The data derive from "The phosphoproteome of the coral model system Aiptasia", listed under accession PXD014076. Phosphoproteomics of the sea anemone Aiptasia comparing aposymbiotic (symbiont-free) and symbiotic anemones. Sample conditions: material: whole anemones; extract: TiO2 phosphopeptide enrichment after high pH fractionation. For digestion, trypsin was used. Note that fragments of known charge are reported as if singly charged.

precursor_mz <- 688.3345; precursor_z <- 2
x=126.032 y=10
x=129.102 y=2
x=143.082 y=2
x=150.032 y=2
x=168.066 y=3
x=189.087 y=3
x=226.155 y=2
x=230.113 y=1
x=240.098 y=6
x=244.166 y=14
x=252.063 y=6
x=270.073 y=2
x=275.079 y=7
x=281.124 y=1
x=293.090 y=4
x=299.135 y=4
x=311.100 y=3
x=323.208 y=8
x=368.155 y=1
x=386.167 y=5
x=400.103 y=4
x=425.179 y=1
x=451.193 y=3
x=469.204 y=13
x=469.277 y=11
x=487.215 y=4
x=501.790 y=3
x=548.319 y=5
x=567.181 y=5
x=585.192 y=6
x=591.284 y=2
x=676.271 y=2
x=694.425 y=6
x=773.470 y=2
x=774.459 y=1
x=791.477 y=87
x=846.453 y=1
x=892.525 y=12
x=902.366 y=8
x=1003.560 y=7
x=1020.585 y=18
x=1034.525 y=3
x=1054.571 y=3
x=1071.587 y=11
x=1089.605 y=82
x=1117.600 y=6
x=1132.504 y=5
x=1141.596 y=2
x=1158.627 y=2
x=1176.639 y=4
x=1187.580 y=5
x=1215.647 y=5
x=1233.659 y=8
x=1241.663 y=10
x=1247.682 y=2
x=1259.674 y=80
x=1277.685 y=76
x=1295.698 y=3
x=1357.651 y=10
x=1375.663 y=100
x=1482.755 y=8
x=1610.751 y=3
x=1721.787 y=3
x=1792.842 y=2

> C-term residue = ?
K (lysine).

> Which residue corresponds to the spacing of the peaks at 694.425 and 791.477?
That is a gap of 97.052, so it matches proline (P) (residue mass 97.053).

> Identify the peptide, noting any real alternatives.
TSS[Phospho]QTPPKPQPK (very high)

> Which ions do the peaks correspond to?
y2 +PK 244.166, y4 +PQ 469.277, y6 +PK 694.425, y7 +P 791.477, y8 +T 892.525, y9 +Q 1020.585, y10 +S[Phospho] 1187.580, b2 +TS 189.087, b5 +S[Phospho]QT 585.192, b10 1132.504, y1-H2O 129.102, y2-H2O 226.155, y9-NH3 1003.560, y9-H2O++ 501.790, y10-H3PO4 1089.605, y11-H3PO4 1176.639, b4-H3PO4 386.167, b5-H3PO4 487.215, b5-H2O 567.181, b10-H3PO4 1034.525, p 1375.663, PPK internal 323.208, PPKPQ internal 548.319

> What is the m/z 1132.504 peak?
You are looking at b10 at m/z 1132.504, which corresponds to the first 10 residues (TSSQTPPKPQ), charge 1+.